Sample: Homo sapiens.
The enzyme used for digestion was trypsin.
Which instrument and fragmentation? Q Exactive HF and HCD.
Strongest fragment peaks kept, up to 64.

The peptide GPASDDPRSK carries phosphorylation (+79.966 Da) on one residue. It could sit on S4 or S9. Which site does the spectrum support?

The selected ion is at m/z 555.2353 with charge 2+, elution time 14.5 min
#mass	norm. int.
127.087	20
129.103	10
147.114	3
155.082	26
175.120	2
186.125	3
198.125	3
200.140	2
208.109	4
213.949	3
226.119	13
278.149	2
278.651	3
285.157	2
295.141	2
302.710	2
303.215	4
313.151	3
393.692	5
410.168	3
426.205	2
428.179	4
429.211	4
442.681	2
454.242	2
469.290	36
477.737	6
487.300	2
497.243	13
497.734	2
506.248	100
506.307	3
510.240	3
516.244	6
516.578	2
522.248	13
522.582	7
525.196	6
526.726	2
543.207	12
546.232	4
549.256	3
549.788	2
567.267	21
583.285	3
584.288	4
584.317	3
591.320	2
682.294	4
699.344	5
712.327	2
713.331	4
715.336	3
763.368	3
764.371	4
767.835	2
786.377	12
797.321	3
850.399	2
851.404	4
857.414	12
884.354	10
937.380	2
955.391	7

The modification is on S9: GPASDDPRS(ph)K. There is a fit between b5 at 428.179, b6 at 543.207 and y4 at 567.267 and S9, and none between b5 at 428.179, b6 at 543.207 and y4 at 567.267 and S4.

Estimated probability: 99%
Fragment matches: 147.11: y1 +K, 567.27: y4 +PRS(ph), 682.29: y5 +D, 797.32: y6 +D, 884.35: y7 +S, 442.68: y7²⁺, 955.39: y8 +A, 526.73: y9²⁺ +P, 155.08: b2 +GP, 226.12: b3 +A, 313.15: b4 +S, 428.18: b5 +D, 543.21: b6 +D, 129.10: y1-H2O, 469.29: y4-H3PO4, 549.26: y4-H2O, 584.32: y5-H3PO4, 699.34: y6-H3PO4, 786.38: y7-H3PO4, 393.69: y7-H3PO4²⁺, 857.41: y8-H3PO4, 937.38: y8-H2O, 429.21: y8-H3PO4²⁺, 477.74: y9-H3PO4²⁺, 208.11: b3-H2O, 295.14: b4-H2O, 410.17: b5-H2O, 525.20: b6-H2O, 127.09: a2, 198.13: a3, 285.16: a4, 506.25: p-H3PO4²⁺, 546.23: p-H2O²⁺